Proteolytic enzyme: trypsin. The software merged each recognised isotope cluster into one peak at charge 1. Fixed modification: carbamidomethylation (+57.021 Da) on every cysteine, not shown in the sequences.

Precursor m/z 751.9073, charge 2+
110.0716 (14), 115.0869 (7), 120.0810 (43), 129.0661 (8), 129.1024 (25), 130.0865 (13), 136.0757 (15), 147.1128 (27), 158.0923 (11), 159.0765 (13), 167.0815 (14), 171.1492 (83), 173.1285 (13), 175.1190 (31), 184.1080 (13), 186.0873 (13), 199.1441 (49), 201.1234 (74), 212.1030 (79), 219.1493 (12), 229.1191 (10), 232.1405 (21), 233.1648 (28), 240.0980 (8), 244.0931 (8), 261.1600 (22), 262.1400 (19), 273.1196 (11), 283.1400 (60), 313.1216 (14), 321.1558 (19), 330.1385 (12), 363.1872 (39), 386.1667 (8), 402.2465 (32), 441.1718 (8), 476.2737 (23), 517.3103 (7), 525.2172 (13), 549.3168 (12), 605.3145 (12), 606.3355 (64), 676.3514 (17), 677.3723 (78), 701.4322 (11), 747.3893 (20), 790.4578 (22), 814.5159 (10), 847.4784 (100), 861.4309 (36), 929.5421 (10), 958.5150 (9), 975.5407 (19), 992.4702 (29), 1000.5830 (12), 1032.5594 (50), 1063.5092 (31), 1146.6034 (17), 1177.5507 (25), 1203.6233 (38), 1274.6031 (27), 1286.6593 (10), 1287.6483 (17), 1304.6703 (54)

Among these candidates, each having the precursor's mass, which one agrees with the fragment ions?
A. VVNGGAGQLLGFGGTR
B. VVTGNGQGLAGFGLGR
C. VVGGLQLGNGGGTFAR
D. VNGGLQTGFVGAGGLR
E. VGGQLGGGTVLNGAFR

B, VVTGNGQGLAGFGLGR. Match counts for b and y ions: 3 for A, 14 for B, 3 for C, 2 for D and 2 for E.

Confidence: firm
Ion assignments:
| m/z | ion |
|---|---|
| 120.0810 | immonium F |
| 129.0661 | internal AG |
| 158.0923 | y1-NH3 |
| 159.0765 | internal TG |
| 171.1492 | a2 |
| 173.1285 | internal VT-CO |
| 175.1190 | y1 |
| 186.0873 | internal GQ |
| 199.1441 | b2 |
| 201.1234 | internal VT |
| 232.1405 | y2 |
| 273.1196 | internal TGN |
| 330.1385 | internal TGNG |
| 402.2465 | y4 |
| 549.3168 | y5 |
| 606.3355 | y6 |
| 677.3723 | y7 |
| 790.4578 | y8 |
| 847.4784 | y9 |
| 958.5150 | y10-NH3 |
| 975.5407 | y10 |
| 1032.5594 | y11 |
| 1146.6034 | y12 |
| 1203.6233 | y13 |
| 1286.6593 | y14-H2O |
| 1287.6483 | y14-NH3 |
| 1304.6703 | y14 |